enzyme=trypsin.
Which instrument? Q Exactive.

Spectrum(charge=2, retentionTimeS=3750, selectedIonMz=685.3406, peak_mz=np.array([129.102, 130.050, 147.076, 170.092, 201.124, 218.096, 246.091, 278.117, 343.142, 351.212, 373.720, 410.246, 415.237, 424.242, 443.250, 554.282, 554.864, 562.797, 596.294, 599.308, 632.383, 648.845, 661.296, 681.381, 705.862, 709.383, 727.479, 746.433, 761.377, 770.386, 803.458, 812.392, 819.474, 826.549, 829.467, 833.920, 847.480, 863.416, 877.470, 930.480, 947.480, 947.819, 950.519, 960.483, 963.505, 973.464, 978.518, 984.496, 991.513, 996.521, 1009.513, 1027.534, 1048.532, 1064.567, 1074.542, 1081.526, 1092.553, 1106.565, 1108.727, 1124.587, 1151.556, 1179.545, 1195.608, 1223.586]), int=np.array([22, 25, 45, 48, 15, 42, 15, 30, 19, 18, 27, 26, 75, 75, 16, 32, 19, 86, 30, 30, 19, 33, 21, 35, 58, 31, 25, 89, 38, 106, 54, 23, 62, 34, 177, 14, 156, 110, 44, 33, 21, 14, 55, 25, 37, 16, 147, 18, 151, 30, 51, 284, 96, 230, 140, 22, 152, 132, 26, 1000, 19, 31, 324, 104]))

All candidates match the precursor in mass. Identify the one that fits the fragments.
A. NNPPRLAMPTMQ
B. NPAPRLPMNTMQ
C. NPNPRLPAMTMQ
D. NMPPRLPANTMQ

D

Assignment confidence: 0.99
Peak annotations: y1+ 147.076; y2+ 278.117; y6+ 661.296; y8+ 930.480; y9+ 1027.534; y10+ 1124.587; y10++ 562.797; b2+ 246.091; b3+ 343.142; b5+ 596.294; b6+ 709.383; b8+ 877.470; b9+ 991.513; b10+ 1092.553; y1-NH3+ 130.050; y9-H2O+ 1009.513; y10-H2O+ 1106.565; y10-NH3++ 554.282; b10-H2O+ 1074.542; a2+ 218.096; a6+ 681.381; a10+ 1064.567; PPR internal 351.212; PPRLPA internal 632.383